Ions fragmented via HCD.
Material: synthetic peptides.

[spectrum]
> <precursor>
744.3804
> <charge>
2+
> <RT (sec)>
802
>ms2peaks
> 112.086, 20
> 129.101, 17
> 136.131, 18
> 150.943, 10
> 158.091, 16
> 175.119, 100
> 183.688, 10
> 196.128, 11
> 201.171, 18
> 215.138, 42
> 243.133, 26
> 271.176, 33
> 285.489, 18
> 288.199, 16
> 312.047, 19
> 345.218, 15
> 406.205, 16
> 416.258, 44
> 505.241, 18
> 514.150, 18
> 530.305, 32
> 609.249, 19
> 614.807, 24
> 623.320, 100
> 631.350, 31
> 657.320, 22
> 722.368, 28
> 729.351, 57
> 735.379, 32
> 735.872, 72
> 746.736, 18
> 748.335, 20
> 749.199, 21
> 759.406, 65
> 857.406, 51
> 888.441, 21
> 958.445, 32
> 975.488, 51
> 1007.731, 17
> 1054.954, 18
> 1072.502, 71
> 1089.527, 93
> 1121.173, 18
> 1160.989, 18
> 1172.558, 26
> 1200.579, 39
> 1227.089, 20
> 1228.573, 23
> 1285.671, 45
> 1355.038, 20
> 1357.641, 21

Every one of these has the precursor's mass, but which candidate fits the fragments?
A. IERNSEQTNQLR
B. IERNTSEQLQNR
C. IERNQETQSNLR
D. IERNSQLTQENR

Option A, IERNSEQTNQLR. b and y ions matched to peaks: 17 for A, 8 for B, 8 for C and 7 for D.

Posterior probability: 0.99
Explained peaks: y1 = 175.119, y2 = 288.199, y3 = 416.258, y4 = 530.305, y5 = 631.350, y6 = 759.406, y7 = 888.441, y8 = 975.488, y9 = 1089.527, y10 2+ = 623.320, b2 = 243.133, b6 = 729.351, b7 = 857.406, b8 = 958.445, b9 = 1072.502, b10 = 1200.579, b11 2+ = 657.320, y1-NH3 = 158.091, y2-NH3 = 271.176, y10-NH3 2+ = 614.807, y11-NH3 = 1357.641, a2 = 215.138, a10 = 1172.558, prec-H2O 2+ = 735.379, prec-NH3 2+ = 735.872, imm R-NH3 = 112.086